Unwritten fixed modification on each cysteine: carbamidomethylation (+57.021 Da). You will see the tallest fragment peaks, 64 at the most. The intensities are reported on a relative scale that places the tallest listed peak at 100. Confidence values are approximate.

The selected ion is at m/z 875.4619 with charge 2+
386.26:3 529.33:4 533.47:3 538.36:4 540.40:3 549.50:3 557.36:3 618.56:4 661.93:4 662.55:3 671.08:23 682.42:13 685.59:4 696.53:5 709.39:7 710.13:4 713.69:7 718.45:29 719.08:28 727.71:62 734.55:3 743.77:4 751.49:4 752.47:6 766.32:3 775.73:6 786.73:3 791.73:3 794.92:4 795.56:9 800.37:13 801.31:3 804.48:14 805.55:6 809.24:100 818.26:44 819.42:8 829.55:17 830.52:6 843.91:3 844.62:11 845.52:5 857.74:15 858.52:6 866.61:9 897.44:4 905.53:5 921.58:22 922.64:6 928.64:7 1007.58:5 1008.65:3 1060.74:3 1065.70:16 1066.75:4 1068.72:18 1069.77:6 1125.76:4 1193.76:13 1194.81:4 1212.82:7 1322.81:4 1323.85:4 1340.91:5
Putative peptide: LSNLEKHVFGSKLYD (0.99)
Molecular formula: C80H124N20O24 | Calculated mass: 1748.9097 Da | Mass error: -0.3 ppm | Bond coverage: 10 of 14 | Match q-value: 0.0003 | From protein: Cell cycle protein GpsB (gpsB, P0CI74) | Location: 84-98 | Neutral mass: 1748.909 Da
Assigned peaks: 529.33 -> a(5), 533.47 -> y(9)^2+, 538.36 -> y(4), 540.40 -> b(5)-NH3, 557.36 -> b(5), 671.08 -> b(12)^2+, 682.42 -> y(6), 685.59 -> b(6), 718.45 -> y(12)^2+ or b(13)-H2O^2+, 727.71 -> b(13)^2+, 804.48 -> b(7)-H2O, 809.24 -> b(14)^2+, 829.55 -> y(7), 830.52 -> y(7) isotope, 866.61 -> parent-H2O^2+, 921.58 -> b(8), 922.64 -> b(8) isotope, 928.64 -> y(8), 1065.70 -> y(9), 1066.75 -> y(9) isotope, 1068.72 -> b(9), 1069.77 -> b(9) isotope, 1125.76 -> b(10), 1193.76 -> y(10), 1212.82 -> b(11), 1323.85 -> b(12)-NH3, 1340.91 -> b(12)

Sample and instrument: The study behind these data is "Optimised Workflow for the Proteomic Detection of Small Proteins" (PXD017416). The sample under study is from Bacillus subtilis subsp. subtilis str. 168. Recorded for this sample: strain: 168 trp+; material: cells (intracellular proteins); extract: Arg-C digest; method: LTQ Orbitrap Elite, CID. Spectra were acquired by CID fragmentation. Fragment tolerance: 0.5 m/z.